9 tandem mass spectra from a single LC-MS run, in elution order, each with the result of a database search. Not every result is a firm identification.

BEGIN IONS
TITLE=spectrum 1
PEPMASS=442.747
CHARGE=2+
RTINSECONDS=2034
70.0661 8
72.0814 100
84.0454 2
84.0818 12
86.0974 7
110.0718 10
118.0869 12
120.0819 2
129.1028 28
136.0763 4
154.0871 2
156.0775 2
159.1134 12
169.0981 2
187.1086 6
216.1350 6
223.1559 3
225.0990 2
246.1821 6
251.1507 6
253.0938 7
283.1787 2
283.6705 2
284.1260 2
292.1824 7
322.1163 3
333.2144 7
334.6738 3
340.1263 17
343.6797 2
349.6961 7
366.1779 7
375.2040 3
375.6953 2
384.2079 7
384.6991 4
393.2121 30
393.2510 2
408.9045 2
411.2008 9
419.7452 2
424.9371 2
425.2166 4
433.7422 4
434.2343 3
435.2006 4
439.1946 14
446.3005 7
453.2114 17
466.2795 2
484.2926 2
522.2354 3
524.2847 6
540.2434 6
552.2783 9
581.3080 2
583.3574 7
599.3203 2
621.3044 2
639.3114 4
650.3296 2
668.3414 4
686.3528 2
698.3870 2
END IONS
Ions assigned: 118.0869: y1, 246.1821: y2, 333.2144: y3, 446.3005: y4, 583.3574: y5, 292.1824: y5 2+, 698.3870: y6, 349.6961: y6 2+, 393.2121: y7 2+, 187.1086: b2, 439.1946: b4, 552.2783: b5, 639.3114: b6, 384.2079: b7 2+, 283.1787: y5-H2O 2+, 283.6705: y5-NH3 2+, 384.6991: y7-NH3 2+, 169.0981: b2-H2O, 284.1260: b3-H2O, 621.3044: b6-H2O, 375.2040: b7-H2O 2+, 375.6953: b7-NH3 2+, 159.1134: a2, 411.2008: a4, 524.2847: a5, 433.7422: parent-H2O 2+, 434.2343: parent-NH3 2+, 216.1350: int SK, 223.1559: int HI-CO, 225.0990: int DH-CO, 251.1507: int HI, 253.0938: int DH, 322.1163: int SDH-H2O, 340.1263: int SDH, 366.1779: int DHI, 453.2114: int SDHI, 466.2795: int HISK, 72.0814: immonium V, 84.0818: immonium K-NH3, 86.0974: immonium L/I, 110.0718: immonium H
Best candidate: VSDHISKV
Certainty: very high
Modifications: none | Share of listed intensity explained: 81% | Bonds covered: 7 of 7 | Residues the ladder does not order: none

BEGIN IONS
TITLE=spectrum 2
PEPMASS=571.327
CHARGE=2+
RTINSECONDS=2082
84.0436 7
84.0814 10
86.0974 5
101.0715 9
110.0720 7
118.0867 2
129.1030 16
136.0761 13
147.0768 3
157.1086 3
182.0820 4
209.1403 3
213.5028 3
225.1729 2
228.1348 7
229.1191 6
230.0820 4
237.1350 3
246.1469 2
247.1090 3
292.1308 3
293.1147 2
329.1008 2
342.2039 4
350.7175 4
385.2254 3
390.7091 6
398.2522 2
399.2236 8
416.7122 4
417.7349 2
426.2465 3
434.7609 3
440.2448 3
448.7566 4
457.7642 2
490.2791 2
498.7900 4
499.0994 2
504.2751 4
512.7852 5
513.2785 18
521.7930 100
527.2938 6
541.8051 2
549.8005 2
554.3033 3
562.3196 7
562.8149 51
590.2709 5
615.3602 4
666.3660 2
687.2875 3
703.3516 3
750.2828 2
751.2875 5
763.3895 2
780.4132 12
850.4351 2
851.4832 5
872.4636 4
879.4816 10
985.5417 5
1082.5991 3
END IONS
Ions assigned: 118.0867: y1, 246.1469: y2, 615.3602: y5, 872.4636: y7, 985.5417: y8, 398.2522: b3, 527.2938: b4, 342.2039: b5 2+, 399.2236: b6 2+, 448.7566: b7 2+, 512.7852: b8 2+, 228.1348: y2-H2O, 229.1191: y2-NH3, 666.3660: b5-NH3, 780.4132: b6-NH3, 390.7091: b6-NH3 2+, 879.4816: b7-NH3, 440.2448: b7-NH3 2+, 504.2751: b8-NH3 2+, 562.3196: parent-H2O 2+, 562.8149: parent-NH3 2+, 84.0436: immonium E-H2O, 86.0974: immonium L/I, 101.0715: immonium Q
Best candidate: RLQERNVQV
Certainty: very high
Modifications: none | Share of listed intensity explained: 40% | Bonds covered: 8 of 8 | Residues the ladder does not order: none

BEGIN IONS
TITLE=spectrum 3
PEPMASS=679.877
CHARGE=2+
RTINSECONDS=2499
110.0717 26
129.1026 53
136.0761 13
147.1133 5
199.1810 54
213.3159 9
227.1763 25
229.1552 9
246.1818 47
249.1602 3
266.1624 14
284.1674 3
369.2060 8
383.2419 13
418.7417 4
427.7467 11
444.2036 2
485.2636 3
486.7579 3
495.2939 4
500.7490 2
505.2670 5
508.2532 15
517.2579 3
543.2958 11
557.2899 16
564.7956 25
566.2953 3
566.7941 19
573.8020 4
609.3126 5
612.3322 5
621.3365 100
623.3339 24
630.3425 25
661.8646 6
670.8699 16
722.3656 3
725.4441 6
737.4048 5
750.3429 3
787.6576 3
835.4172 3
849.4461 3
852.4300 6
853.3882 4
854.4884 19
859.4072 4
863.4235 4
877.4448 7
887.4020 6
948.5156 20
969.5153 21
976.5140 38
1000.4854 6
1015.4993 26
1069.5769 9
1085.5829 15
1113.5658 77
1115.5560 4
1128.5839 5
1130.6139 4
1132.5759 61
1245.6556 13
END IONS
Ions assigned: 246.1818: y2, 383.2419: y3, 725.4441: y6, 854.4884: y7, 427.7467: y7 2+, 969.5153: y8, 485.2636: y8 2+, 1132.5759: y9, 566.7941: y9 2+, 1245.6556: y10, 623.3339: y10 2+, 227.1763: b2, 505.2670: b4, 877.4448: b7, 976.5140: b8, 1113.5658: b9, 557.2899: b9 2+, 621.3365: b10 2+, 229.1552: y2-NH3, 418.7417: y7-H2O 2+, 1115.5560: y9-NH3, 612.3322: b10-H2O 2+, 199.1810: a2, 849.4461: a7, 948.5156: a8, 1085.5829: a9, 670.8699: parent-H2O 2+, 266.1624: int HK, 110.0717: immonium H, 136.0761: immonium Y
Best candidate: ILYDERSVHKV
Certainty: very high
Modifications: none | Share of listed intensity explained: 71% | Bonds covered: 9 of 10 | Residues the ladder does not order: R6-S7

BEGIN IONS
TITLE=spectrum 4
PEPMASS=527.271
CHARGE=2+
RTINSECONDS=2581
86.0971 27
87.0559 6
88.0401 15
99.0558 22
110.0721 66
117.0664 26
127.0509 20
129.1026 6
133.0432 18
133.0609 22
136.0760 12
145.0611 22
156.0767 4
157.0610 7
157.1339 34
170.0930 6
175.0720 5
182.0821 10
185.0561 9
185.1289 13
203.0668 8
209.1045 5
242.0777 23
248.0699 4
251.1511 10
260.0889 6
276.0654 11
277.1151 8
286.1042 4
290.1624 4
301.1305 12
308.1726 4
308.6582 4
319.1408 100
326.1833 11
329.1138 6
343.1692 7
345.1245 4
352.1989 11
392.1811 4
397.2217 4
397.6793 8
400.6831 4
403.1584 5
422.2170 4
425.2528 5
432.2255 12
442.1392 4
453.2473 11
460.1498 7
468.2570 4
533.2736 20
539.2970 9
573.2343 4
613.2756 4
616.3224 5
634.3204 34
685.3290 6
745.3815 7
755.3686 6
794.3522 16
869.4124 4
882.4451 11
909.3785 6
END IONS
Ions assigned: 326.1833: y3, 397.2217: y4, 468.2570: y5, 539.2970: y6, 755.3686: y8, 869.4124: y9, 185.1289: b2, 308.1726: y3-H2O, 157.1339: a2, 86.0971: immonium L/I, 87.0559: immonium N, 110.0721: immonium H
Best candidate: ALNSEAAAHAV
Certainty: very high
Modifications: none | Share of listed intensity explained: 24% | Bonds covered: 6 of 10 | Residues the ladder does not order: A1-L2, S4-E5, H9-V11

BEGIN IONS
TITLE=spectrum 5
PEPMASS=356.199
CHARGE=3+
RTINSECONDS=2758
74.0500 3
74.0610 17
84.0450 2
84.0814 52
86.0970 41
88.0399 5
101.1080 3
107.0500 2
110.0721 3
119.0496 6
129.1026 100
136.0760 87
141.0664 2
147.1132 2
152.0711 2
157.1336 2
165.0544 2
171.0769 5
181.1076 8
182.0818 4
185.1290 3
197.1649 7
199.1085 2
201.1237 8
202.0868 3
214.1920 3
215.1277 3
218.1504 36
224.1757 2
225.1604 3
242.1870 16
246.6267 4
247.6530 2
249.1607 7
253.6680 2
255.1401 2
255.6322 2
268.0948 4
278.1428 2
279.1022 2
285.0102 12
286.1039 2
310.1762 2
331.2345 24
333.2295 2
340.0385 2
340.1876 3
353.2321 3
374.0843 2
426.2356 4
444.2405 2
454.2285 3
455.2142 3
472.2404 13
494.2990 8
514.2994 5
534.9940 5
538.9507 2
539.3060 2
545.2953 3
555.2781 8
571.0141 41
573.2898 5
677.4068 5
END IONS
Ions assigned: 218.1504: y2, 331.2345: y3, 494.2990: y4, 247.6530: y4 2+, 242.1870: b2, 472.2404: b4, 573.2898: b5, 201.1237: y2-NH3, 224.1757: b2-H2O, 225.1604: b2-NH3, 340.1876: b3-NH3, 454.2285: b4-H2O, 455.2142: b4-NH3, 555.2781: b5-H2O, 278.1428: b5-H2O 2+, 101.1080: a1, 214.1920: a2, 545.2953: a5, 74.0610: immonium T, 84.0814: immonium K-NH3, 86.0970: immonium L/I, 88.0399: immonium D, 136.0760: immonium Y
Best candidate: KLDDTYIKA
Certainty: very high
Modifications: none | Share of listed intensity explained: 56% | Bonds covered: 5 of 8 | Residues the ladder does not order: K1-L2, K8-A9

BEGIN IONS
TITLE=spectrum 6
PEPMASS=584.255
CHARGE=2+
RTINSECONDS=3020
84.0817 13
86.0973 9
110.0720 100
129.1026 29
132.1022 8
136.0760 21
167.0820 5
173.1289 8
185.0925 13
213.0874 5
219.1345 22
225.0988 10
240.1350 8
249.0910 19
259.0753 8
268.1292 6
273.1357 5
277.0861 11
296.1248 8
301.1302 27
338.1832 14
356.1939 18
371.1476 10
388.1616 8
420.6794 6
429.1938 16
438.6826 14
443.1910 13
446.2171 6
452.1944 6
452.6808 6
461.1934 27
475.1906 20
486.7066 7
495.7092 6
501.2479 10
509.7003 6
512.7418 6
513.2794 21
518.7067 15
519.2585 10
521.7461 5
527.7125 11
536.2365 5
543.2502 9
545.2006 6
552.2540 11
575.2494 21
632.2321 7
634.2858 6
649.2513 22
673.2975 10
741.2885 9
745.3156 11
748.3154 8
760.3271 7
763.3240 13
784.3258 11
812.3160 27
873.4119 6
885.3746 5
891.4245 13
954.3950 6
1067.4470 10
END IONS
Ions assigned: 132.1022: y1, 219.1345: y2, 356.1939: y3, 519.2585: y4, 634.2858: y5, 763.3240: y6, 891.4245: y7, 446.2171: y7 2+, 277.0861: b2, 649.2513: b5, 812.3160: b6, 475.1906: b7 2+, 518.7067: b8 2+, 338.1832: y3-H2O, 501.2479: y4-H2O, 745.3156: y6-H2O, 873.4119: y7-H2O, 213.0874: b2-CH4SO, 259.0753: b2-H2O, 748.3154: b6-CH4SO, 885.3746: b7-CH4SO, 509.7003: b8-H2O 2+, 249.0910: a2, 784.3258: a6, 552.2540: parent-CH4SO 2+, 575.2494: parent-H2O 2+, 225.0988: int HS, 273.1357: int YH-CO, 301.1302: int YH, 388.1616: int YHS, 536.2365: int KEDY, 545.2006: int EDYH, 84.0817: immonium K-NH3, 86.0973: immonium L/I, 110.0720: immonium H, 136.0760: immonium Y
Best candidate: M[+15.9949]EKEDYHSL
Certainty: very high
Modifications: oxidation on M1 | Share of listed intensity explained: 65% | Bonds covered: 7 of 8 | Residues the ladder does not order: M1-E2

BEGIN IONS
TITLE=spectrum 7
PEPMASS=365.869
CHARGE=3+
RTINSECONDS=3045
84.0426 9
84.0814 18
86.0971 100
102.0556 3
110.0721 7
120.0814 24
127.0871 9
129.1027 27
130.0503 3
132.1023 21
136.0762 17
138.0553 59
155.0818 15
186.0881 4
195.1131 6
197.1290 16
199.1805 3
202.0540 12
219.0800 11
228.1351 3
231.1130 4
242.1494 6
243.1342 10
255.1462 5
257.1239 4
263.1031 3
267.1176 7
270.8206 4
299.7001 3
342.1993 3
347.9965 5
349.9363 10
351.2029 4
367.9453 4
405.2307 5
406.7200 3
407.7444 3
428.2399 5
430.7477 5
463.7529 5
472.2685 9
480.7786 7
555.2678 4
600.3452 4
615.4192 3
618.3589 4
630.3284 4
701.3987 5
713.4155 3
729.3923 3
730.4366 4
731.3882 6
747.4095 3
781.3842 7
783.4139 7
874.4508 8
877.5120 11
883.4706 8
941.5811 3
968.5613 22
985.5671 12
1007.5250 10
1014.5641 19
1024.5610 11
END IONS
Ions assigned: 132.1023: y1, 615.4192: y5, 730.4366: y6, 877.5120: y7, 1024.5610: y8, 219.0800: b2, 242.1494: y2-H2O, 243.1342: y2-NH3, 342.1993: y3-NH3, 299.7001: y5-NH3 2+, 713.4155: y6-NH3, 430.7477: y7-NH3 2+, 1007.5250: y8-NH3, 155.0818: b2-CH4SO, 84.0814: immonium K-NH3, 86.0971: immonium L/I, 120.0814: immonium F
Best candidate: AM[+15.9949]FDKKVQL
Certainty: very high
Modifications: oxidation on M2 | Share of listed intensity explained: 40% | Bonds covered: 5 of 8 | Residues the ladder does not order: K5-Q8

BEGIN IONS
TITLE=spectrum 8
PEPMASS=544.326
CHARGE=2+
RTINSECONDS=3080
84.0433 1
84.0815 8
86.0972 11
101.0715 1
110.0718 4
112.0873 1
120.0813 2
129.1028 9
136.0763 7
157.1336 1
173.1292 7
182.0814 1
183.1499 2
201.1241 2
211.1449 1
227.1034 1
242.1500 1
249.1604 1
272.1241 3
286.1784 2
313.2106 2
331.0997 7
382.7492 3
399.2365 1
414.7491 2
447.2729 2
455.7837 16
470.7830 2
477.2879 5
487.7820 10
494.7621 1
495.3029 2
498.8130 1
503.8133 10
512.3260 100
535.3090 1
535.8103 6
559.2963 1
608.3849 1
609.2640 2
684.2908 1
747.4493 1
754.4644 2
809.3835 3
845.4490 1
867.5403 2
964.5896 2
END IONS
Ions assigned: none made
Best candidate: unassigned

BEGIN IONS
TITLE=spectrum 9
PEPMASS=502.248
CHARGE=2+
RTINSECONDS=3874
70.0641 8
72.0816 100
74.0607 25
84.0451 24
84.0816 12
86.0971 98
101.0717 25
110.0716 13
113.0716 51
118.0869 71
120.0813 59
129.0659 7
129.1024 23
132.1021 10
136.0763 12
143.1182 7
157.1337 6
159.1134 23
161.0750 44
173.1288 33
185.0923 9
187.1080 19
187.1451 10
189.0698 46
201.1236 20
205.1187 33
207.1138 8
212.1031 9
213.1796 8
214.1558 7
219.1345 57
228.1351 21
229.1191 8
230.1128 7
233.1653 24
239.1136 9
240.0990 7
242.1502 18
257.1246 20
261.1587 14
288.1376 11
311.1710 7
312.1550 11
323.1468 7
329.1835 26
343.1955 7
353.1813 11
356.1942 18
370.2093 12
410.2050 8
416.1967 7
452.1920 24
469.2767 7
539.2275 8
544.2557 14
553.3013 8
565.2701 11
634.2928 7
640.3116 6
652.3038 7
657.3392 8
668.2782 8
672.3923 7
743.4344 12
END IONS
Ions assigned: 118.0869: y1, 205.1187: y2, 323.1468: b3, 452.1920: b4, 565.2701: b5, 652.3038: b6, 187.1080: y2-H2O, 634.2928: b6-H2O, 72.0816: immonium V, 84.0451: immonium E-H2O, 86.0971: immonium L/I, 101.0717: immonium Q, 110.0716: immonium H, 120.0813: immonium F
Best candidate: GQHEISFSV
Certainty: very high
Modifications: none | Share of listed intensity explained: 40% | Bonds covered: 6 of 8 | Residues the ladder does not order: G1-H3

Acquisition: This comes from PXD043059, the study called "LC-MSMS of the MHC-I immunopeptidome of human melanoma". The sample comes from Homo sapiens. Sample details: extract: MHC class I immunoprecipitated peptides. Digestion protocol: none (no protease). MS/MS acquired on orbitrap.